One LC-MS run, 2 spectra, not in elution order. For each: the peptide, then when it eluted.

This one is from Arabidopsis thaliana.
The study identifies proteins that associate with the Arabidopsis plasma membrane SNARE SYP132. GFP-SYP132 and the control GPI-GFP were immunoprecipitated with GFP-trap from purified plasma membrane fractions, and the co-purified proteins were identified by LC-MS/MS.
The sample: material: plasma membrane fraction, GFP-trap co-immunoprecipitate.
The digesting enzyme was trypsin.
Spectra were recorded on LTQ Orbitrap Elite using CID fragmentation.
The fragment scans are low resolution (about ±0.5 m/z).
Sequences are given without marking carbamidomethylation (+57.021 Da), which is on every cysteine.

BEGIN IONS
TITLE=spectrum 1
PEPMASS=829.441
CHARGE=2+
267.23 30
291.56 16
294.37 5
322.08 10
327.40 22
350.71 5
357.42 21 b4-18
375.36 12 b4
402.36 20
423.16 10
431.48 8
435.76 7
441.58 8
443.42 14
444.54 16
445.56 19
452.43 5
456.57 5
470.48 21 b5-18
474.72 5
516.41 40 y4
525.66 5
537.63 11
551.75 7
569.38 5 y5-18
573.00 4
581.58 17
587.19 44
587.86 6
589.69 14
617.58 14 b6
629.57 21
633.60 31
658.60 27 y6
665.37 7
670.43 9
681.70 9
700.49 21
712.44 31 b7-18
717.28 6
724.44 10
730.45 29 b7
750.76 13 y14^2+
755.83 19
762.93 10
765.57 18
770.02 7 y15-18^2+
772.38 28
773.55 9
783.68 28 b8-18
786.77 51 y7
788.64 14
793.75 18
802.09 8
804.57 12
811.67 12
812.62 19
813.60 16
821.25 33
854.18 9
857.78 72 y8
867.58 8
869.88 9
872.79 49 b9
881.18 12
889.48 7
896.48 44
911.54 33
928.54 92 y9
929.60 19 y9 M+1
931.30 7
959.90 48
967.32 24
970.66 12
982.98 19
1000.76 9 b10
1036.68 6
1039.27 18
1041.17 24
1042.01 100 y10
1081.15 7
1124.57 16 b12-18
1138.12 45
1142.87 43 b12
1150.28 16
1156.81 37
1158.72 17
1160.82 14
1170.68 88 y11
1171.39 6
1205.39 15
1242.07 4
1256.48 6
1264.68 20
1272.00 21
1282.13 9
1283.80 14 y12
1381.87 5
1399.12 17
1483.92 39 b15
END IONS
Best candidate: TGSELEIAAQAAEVLR (prob. 0.99)
Recorded at 60.2 min

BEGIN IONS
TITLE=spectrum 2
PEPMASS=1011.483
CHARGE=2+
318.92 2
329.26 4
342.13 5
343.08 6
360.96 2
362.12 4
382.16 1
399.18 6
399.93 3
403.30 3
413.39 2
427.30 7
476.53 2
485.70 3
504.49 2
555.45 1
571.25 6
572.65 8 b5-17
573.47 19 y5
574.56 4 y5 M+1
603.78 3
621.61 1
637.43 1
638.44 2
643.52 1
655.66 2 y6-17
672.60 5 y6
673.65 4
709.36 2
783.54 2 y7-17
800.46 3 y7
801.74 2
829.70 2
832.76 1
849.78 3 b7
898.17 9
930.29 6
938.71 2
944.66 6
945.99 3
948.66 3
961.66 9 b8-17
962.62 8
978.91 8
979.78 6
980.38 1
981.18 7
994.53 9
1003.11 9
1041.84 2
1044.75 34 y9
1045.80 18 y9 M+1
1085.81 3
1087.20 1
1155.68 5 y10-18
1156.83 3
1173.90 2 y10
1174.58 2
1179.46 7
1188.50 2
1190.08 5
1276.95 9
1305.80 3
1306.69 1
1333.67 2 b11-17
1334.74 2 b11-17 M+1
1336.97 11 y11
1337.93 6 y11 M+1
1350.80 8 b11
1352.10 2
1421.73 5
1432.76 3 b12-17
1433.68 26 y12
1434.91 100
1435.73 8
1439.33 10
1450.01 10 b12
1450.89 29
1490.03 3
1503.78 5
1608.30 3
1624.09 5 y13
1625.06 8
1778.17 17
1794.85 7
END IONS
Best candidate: NNLGW[Trp->Kynurenin]PYEPFQVPDDVK (prob. 0.90)
Recorded at 62.4 min